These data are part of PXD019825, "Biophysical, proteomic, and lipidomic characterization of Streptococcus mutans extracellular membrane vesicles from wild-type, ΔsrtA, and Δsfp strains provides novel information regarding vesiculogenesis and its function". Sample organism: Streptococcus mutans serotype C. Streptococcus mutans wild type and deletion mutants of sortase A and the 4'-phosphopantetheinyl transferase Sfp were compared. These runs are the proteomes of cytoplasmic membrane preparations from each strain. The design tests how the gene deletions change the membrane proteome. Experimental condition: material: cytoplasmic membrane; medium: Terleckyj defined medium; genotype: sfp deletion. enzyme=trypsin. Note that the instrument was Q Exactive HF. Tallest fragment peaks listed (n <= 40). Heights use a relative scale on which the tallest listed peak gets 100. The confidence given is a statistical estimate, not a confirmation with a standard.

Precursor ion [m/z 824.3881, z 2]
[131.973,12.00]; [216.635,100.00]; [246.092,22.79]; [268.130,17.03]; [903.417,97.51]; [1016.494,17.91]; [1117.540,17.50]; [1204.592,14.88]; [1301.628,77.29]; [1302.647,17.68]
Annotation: 903.417 (y7); 1301.628 (y11); 246.092 (b2); 1016.494 (y8); 1117.540 (y9); 1204.592 (y10)
First choice: MNTPSTIGGNWQWR, probability 0.90
Chemical formula: C72H106N22O21S
Share of listed intensity explained: 63%
Bonds covered: 6 of 13
Protein match: 4-alpha-glucanotransferase (malQ, A0AAX1K2T7)
Location: 460-473
Species: Streptococcus mutans
Order not fixed by the main ion series: M1-N2, G8-R14